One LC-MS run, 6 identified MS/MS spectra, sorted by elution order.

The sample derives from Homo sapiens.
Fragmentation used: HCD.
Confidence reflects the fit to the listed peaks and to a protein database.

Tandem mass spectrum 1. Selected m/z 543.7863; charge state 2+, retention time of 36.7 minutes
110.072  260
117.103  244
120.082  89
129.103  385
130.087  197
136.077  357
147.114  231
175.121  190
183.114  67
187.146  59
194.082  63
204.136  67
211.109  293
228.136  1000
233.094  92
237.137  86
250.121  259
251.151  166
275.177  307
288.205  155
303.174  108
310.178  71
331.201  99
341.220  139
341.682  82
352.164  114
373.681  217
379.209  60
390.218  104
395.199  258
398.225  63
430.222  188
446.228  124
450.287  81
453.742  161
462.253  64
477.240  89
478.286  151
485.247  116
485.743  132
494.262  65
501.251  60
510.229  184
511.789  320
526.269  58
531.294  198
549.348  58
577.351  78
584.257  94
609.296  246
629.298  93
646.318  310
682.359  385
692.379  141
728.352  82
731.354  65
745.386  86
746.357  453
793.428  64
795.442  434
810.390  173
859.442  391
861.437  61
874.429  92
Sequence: VQIHVDTM[Oxidation]K
Confidence: 0.99
Could also be: nothing close
Modifications: oxidation on M8 | Error: +3.8 ppm | Share of listed intensity explained: 64% | Bonds covered: 7 of 8 | Protein's organism: Homo sapiens
Matched peaks: b2 (228.14), y6 (746.36), y7-CH4SO (795.44), y7 (859.44), y6-CH4SO (682.36), y1-H2O (129.10), prec-CH4SO++ (511.79), b2-NH3 (211.11), Imm-H (110.07), y3 (395.20), y5 (609.30), y1 (147.11), y6++ (373.68), y1-NH3 (130.09), y7++ (430.22), y4 (510.23), internal IH (251.15), b4 (478.29), b6 (692.38), b3 (341.22), y8-NH3++ (485.74), y4-CH4SO (446.23), y8-H2O++ (485.25), internal HVD (352.16), y3-CH4SO (331.20), internal HV (237.14), y6-CH4SO++ (341.68), y6-H2O (728.35), a4 (450.29), b5 (577.35), b7 (793.43), y7-CH4SO++ (398.23)

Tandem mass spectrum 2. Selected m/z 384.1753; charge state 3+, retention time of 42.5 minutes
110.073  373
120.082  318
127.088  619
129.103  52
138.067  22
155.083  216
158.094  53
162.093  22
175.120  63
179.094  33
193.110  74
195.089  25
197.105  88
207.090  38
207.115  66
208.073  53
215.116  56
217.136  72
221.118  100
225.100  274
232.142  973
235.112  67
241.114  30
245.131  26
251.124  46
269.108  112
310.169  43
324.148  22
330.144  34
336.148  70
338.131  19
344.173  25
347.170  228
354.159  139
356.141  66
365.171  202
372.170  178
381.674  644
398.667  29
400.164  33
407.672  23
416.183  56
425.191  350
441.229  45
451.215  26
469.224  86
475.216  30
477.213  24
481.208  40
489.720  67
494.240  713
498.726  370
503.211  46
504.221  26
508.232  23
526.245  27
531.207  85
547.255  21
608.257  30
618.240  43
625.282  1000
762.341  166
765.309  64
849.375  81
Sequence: GPFSHMFDGR
Confidence: 0.99
Could also be: nothing close
Modifications: none | Error: +1.3 ppm | Share of listed intensity explained: 88% | Bonds covered: 9 of 9 | Protein's organism: Homo sapiens
Matched peaks: y5 (625.28), y2 (232.14), y4 (494.24), y6++ (381.67), a2 (127.09), Imm-H (110.07), y8++ (498.73), y7++ (425.19), Imm-F (120.08), internal SH (225.10), y3 (347.17), b2 (155.08), y9+++ (365.17), internal FSH (372.17), y6 (762.34), internal FSH-H2O (354.16), internal HM (269.11), internal SH-CO (197.11), internal PFSH (469.22), internal HMFD (531.21), y7 (849.38), internal PF-CO (217.14), y8-H2O++ (489.72), internal SHM (356.14), y1 (175.12), y7-H2O++ (416.18), y2-NH3 (215.12), y1-NH3 (158.09), internal FSHM (503.21), internal SH-H2O (207.09), y3-NH3 (330.14), internal HM-CO (241.11), y5-NH3 (608.26), b5 (526.25), internal PF (245.13), y4-NH3 (477.21), b5-H2O (508.23), y9++ (547.26), internal SHM-H2O (338.13)

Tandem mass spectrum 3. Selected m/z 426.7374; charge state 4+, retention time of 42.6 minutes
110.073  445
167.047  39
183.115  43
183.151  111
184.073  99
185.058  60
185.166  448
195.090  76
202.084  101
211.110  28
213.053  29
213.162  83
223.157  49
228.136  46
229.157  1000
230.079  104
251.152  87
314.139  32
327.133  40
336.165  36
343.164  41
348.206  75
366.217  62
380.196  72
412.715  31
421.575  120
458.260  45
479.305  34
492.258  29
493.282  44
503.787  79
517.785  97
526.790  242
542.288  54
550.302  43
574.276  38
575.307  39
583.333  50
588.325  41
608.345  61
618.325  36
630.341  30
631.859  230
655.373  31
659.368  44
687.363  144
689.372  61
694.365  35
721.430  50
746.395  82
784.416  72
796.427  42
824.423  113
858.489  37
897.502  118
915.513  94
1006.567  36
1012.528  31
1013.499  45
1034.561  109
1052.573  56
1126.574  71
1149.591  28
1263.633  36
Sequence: VINDPIHGHIELHPL
Confidence: 0.99
Could also be: nothing close
Modifications: none | Error: +2.9 ppm | Share of listed intensity explained: 74% | Bonds covered: 12 of 14 | Protein's organism: Homo sapiens
Matched peaks: y2 (229.16), a2 (185.17), Imm-H (110.07), y9++ (526.79), y11++ (631.86), y11+++ (421.58), y8-H2O (897.50), y9-H2O (1034.56), internal ND (230.08), internal ND-CO (202.08), y9-H2O++ (517.79), y8 (915.51), internal IH (251.15), b2 (213.16), y13++ (746.40), internal HG (195.09), y3-H2O (348.21), internal HIE (380.20), y3 (366.22), y12++ (689.37), y5 (608.35), y9 (1052.57), internal PIHGH (542.29), y10++ (583.33), y6 (721.43), internal IH-CO (223.16), internal IN (228.14), y8++ (458.26), internal HIEL (493.28), internal IND (343.16), internal NDP (327.13), y7 (858.49), y4 (479.31), internal PIHGHI (655.37), b9++ (492.26)

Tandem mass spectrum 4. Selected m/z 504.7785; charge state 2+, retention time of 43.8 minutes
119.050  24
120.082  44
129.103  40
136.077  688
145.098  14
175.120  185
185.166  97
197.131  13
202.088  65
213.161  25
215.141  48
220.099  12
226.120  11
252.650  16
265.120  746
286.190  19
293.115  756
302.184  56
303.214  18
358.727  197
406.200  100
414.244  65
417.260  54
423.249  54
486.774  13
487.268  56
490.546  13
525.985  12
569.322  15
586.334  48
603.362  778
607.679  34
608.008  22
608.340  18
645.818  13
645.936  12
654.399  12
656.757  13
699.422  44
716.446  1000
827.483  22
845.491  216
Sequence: YEIVSNKR
Confidence: 0.99
Could also be: nothing close
Modifications: none | Error: +2.4 ppm | Share of listed intensity explained: 92% | Bonds covered: 7 of 7 | Protein's organism: Homo sapiens
Matched peaks: y6 (716.45), y5 (603.36), b2 (293.12), a2 (265.12), Imm-Y (136.08), y7 (845.49), y6++ (358.73), y1 (175.12), b3 (406.20), internal IV-CO (185.17), y7-H2O++ (414.24), y5++ (302.18), y4-NH3 (487.27), y3 (417.26), y7++ (423.25), y5-NH3 (586.33), y6-NH3 (699.42), internal IV (213.16), y7-H2O (827.48), y2-NH3 (286.19), y2 (303.21), y4++ (252.65)

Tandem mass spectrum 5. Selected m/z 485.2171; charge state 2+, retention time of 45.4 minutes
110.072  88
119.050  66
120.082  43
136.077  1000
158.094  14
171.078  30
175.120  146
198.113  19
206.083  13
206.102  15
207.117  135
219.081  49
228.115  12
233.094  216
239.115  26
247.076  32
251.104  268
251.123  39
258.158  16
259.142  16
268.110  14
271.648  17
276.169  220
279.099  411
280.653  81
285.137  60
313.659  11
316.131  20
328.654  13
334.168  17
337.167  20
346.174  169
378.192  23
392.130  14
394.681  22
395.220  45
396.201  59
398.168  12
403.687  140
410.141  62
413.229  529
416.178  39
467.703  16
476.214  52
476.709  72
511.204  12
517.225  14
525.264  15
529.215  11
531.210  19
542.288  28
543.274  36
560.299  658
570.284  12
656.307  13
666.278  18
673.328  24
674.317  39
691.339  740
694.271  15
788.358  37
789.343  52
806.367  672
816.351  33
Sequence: YDMFHTR
Confidence: 0.99
Could also be: nothing close
Modifications: none | Error: +2.3 ppm | Share of listed intensity explained: 89% | Bonds covered: 6 of 6 | Protein's organism: Homo sapiens
Matched peaks: Imm-Y (136.08), y5 (691.34), y6 (806.37), y4 (560.30), y3 (413.23), b2 (279.10), a2 (251.10), y2 (276.17), y5++ (346.17), y1 (175.12), y6++ (403.69), Imm-H (110.07), y4++ (280.65), prec-NH3++ (476.71), b3 (410.14), internal FH (285.14), y3-NH3 (396.20), prec-H2O++ (476.21), y6-NH3 (789.34), internal DM-CO (219.08), y3-H2O (395.22), Imm-F (120.08), y5-NH3 (674.32), internal MFH (416.18), y6-H2O (788.36), y4-NH3 (543.27), internal DM (247.08), y4-H2O (542.29), internal HT (239.12), y5-H2O (673.33), y6-H2O++ (394.68), y5-H2O++ (337.17), internal DMFH (531.21), a5 (666.28), y4-H2O++ (271.65), y2-H2O (258.16), y2-NH3 (259.14), b5 (694.27), b3-H2O (392.13), internal MFHT (517.23), y1-NH3 (158.09), b6++ (398.17)

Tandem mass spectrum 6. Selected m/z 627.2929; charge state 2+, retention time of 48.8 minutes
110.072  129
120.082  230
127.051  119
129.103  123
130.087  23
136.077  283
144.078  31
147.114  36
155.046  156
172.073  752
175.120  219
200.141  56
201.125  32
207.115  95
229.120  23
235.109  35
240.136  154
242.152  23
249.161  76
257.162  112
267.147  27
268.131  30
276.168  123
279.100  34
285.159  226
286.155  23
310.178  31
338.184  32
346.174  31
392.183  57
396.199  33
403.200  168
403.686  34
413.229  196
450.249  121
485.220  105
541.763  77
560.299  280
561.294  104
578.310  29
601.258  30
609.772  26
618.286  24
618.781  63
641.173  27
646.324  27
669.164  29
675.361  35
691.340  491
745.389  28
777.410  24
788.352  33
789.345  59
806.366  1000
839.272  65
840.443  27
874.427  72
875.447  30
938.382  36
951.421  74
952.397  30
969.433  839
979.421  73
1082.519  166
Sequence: GNLYDMFHTR
Confidence: 0.99
Could also be: nothing close
Modifications: none | Error: +4.3 ppm | Share of listed intensity explained: 76% | Bonds covered: 8 of 9 | Protein's organism: Homo sapiens
Matched peaks: y6 (806.37), y7 (969.43), b2 (172.07), y5 (691.34), Imm-Y (136.08), y4 (560.30), Imm-F (120.08), b3 (285.16), y1 (175.12), y3 (413.23), y8 (1082.52), b2-NH3 (155.05), Imm-H (110.07), y2 (276.17), a3 (257.16), y7++ (485.22), y8++ (541.76), y7-H2O (951.42), prec-NH3++ (618.78), y6-NH3 (789.35), internal LYD (392.18), internal YD (279.10), y6++ (403.69), y3-NH3 (396.20), y6-H2O (788.35), a2 (144.08), y5++ (346.17), b3-NH3 (268.13), y7-NH3 (952.40), b3-H2O (267.15), prec-H2O++ (618.29)